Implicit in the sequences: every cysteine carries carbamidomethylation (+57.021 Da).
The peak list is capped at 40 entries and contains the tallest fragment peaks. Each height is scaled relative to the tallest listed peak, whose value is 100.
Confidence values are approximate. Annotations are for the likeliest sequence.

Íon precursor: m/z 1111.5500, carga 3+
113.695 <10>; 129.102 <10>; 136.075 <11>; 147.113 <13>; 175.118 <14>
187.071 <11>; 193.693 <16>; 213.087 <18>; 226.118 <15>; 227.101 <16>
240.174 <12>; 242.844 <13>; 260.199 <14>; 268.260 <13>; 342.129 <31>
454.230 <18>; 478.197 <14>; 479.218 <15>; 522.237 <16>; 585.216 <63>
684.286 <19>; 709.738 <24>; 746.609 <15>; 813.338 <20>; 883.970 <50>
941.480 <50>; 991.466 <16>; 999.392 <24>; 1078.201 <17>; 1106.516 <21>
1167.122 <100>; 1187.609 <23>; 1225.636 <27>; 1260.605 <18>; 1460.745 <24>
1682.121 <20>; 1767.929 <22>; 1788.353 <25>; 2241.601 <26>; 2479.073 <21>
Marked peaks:
m/z 147.113: y(1)
m/z 260.199: y(2)
m/z 941.480: y(8)
m/z 1187.609: y(10)
m/z 883.970: y(15)²⁺
m/z 1167.122: y(21)²⁺
m/z 213.087: b(2)
m/z 342.129: b(3)
m/z 585.216: b(6)
m/z 684.286: b(7)
m/z 813.338: b(8)
m/z 999.392: b(10)
m/z 129.102: y(1)-H2O
m/z 187.071: AD internal
m/z 226.118: PQ internal
m/z 227.101: PE internal
m/z 454.230: DLPQ internal
Candidate peptides:
1. DPEAGDVEADPGLADLPQQLLFVHQGETELK with an M+1 precursor (confidence 90%)
Mods: none | Elemental formula: C146H227N37O52 | Calculated monoisotopic mass: 3330.6256 Da | Backbone bonds with an ion: 11 of 30 | Protein: Glutamate-rich WD repeat-containing protein 1 (GRWD1, Q9BQ67) | Neutral mass: 3331.628 Da (M+1 peak) | Stretches of unproven order: D1-P2, A4-D6, A9-D10, P11-L16, P17-L21, F22-V23, H24-E29

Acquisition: The biological source of the sample is Homo sapiens. Digestion of the proteins employed trypsin. MS2 fragmentation method: HCD.